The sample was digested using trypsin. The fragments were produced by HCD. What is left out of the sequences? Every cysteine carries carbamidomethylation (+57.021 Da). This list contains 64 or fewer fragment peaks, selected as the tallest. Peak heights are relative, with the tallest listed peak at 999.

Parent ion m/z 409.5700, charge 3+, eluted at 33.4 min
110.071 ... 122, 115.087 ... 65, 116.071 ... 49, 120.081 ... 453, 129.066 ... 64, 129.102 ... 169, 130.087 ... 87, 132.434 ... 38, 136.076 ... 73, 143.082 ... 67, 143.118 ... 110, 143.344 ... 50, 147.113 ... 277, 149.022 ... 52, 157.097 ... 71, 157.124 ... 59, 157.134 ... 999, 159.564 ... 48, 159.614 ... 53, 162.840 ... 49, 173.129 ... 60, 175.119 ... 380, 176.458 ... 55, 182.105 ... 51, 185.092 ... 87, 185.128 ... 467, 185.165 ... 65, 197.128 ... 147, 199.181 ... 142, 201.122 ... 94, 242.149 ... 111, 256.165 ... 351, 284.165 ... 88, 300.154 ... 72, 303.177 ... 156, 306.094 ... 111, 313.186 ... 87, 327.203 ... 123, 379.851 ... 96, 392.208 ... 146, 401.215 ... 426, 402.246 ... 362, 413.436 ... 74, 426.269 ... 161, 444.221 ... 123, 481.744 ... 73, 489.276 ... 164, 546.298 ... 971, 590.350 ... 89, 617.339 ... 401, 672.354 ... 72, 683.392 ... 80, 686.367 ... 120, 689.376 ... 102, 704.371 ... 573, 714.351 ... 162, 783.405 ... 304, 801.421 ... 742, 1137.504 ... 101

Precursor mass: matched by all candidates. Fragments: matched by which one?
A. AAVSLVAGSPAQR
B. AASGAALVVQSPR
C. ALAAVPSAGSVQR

Selected: C, ALAAVPSAGSVQR.

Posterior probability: 0.90
Fragment ions:
y1: 175.119
y2: 303.177
y3: 402.246
y4: 489.276
y5: 546.298
y6: 617.339
y7: 704.371
y8: 801.421
y8^2+: 401.215
b2: 185.128
b3: 256.165
b4: 327.203
b5: 426.269
y8-18: 783.405
y8-18^2+: 392.208
a2: 157.134
internal AA-28: 115.087
internal AG: 129.066
internal AA: 143.082
internal PS-28: 157.097
internal PS: 185.092
internal VP: 197.128
internal AAV: 242.149